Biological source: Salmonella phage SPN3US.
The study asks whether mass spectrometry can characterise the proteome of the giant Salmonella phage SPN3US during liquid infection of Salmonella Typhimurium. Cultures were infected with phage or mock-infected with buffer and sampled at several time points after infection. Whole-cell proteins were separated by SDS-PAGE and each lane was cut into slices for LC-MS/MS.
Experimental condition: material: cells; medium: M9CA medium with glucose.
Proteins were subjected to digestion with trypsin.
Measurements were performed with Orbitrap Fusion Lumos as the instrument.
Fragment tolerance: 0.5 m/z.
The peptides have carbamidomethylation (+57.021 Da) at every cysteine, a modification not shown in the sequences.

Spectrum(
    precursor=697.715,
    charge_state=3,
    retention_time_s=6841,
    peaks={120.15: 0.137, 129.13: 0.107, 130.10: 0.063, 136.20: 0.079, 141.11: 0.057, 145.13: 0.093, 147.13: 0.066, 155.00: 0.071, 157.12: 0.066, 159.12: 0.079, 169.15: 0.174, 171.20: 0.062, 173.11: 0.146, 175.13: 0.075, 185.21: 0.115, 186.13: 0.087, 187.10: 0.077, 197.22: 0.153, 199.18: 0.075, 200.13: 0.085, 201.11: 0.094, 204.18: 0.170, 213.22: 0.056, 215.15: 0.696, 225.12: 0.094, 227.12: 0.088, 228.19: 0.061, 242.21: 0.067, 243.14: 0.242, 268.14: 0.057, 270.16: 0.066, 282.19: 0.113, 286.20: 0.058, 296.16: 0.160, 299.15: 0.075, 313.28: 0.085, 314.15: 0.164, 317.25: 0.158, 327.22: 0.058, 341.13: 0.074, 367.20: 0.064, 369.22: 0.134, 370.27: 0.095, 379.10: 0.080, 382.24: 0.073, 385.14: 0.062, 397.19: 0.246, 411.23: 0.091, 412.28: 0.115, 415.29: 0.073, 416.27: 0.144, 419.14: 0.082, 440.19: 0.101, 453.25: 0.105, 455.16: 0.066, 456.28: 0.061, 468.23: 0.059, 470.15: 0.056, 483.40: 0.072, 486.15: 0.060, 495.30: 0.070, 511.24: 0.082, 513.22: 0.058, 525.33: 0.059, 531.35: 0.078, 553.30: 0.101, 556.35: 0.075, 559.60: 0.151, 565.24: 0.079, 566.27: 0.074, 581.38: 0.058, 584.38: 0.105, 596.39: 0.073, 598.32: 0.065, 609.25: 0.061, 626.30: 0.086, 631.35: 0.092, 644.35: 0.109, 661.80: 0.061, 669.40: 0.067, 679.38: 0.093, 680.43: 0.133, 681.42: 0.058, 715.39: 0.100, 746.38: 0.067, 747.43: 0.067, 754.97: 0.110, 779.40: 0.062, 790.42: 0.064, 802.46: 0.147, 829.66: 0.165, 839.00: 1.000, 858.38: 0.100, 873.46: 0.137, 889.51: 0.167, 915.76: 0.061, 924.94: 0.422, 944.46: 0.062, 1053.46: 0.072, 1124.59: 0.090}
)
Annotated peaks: no ion series assigned
Peptide call: unknown
Precursor neutral mass: 2090.123 Da